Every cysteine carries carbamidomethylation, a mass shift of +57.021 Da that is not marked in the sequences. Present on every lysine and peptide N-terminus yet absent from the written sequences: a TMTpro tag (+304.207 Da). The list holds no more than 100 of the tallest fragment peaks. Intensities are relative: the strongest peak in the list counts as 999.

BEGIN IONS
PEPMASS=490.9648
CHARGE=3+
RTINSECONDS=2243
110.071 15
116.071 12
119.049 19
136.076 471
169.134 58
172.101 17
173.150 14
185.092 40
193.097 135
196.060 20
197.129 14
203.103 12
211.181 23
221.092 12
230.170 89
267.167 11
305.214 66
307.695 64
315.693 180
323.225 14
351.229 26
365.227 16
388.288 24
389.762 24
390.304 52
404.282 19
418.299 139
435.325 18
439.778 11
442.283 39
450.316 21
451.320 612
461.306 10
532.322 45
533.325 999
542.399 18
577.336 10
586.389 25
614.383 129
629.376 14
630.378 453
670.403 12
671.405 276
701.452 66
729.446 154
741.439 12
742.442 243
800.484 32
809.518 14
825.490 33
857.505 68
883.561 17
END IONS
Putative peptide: LDPVAGYK, probability 99%
Molecular formula: C56[13C]14H113N11[15N]4O18 | Mass error: -0.9 ppm | Bonds covered: 7 of 7 | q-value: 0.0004 | Organism: Bos taurus | Observed mass: 1469.873 Da | Termini: one end was not made by the enzyme
Fragment matches:
imm(Y)	136.076
PV-28 internal	169.134
GY-28 internal	193.097
PV internal	197.129
GY internal	221.092
tag ion	305.214
y(2)^2+	307.695
a(1)	390.304
b(1)	418.299
y(1)	451.320
b(2)	533.325
y(2)	614.383
b(3)	630.378
y(3)	671.405
a(4)	701.452
b(4)	729.446
y(4)	742.442
b(5)	800.484
b(6)	857.505

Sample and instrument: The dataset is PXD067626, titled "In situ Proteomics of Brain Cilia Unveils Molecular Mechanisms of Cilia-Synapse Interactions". This one is from Mus musculus. Experimental condition: extract: streptavidin-enriched biotinylated proteins; fraction: fraction 5. Proteins were cut into peptides with trypsin. How were the ions fragmented? By HCD.